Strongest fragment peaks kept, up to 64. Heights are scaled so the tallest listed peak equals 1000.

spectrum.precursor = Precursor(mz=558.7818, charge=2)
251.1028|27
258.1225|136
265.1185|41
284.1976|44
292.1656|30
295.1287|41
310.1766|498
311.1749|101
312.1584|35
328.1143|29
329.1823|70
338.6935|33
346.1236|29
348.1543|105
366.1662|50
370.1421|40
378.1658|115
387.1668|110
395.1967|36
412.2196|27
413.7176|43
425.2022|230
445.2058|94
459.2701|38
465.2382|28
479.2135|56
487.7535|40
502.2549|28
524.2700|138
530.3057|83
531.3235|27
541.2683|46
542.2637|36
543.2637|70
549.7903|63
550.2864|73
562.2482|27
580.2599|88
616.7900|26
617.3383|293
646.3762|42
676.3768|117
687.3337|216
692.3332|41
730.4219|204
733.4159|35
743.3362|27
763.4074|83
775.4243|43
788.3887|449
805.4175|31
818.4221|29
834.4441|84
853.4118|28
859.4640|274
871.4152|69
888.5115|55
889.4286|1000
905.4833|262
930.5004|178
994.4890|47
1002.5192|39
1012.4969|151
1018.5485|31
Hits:
#1 NLTTYVDYK (0.99)
Modified residues: none
Theoretical neutral mass: 1115.5499 Da
Matched intensity: 49%
Bonds covered: 7 of 8
Fragment assignments: y2 at 310.18 | y3 at 425.20 | y4 at 524.27 | y5 at 687.33 | y6 at 788.39 | y7 at 889.43 | y8 at 1002.52 | b3 at 329.18 | y2-H2O at 292.17 | y7-H2O at 871.42 | b3-H2O at 311.17 | b3-NH3 at 312.16 | b4-H2O at 412.22 | int. TY at 265.12 | int. TTY-H2O at 348.15 | int. TTY at 366.17 | int. YVD at 378.17 | int. TYVD at 479.21
Probable second peptide in the scan: WAEISAQVGR (2+, m/z 558.79): b2 at 258.12 | b3 at 387.17 | y4 at 459.27 | y5 at 530.31 | y6 at 617.34 | y7 at 730.42 | y8 at 859.46 | y9 at 930.50

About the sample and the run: The sample was digested using trypsin. Acquisition details: instrument Orbitrap Exploris 480, fragmentation HCD.